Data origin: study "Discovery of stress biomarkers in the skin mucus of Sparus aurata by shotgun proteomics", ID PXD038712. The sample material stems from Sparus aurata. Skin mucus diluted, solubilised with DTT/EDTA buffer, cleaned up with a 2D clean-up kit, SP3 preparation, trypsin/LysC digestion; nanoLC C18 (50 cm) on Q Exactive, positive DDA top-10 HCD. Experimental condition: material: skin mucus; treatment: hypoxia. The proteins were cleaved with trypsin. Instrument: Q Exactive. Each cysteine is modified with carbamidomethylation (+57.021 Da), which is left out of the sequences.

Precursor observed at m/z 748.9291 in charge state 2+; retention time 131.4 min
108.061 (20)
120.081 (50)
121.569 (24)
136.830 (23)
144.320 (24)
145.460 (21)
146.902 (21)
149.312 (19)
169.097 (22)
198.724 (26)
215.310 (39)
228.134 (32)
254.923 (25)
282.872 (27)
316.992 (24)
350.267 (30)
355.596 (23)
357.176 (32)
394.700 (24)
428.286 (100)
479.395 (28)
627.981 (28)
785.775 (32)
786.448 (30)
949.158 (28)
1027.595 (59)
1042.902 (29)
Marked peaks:
m/z 428.286: y4
m/z 786.448: y7 +NML
m/z 1027.595: y9 +LQ
m/z 228.134: b2 +LN
m/z 357.176: b3 +E
Proposed sequence: LNEILQNMLPALK
Conf.: 0.90
PTMs: none | Molecular formula: C67H117N17O19S | Theoretical neutral mass: 1495.8432 Da | Intensity explained: 30% | Cleavages seen: 5 of 12 | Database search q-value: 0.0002 | Residues whose order the peaks leave open: L1-N2, L5-Q6, N7-L9, P10-K13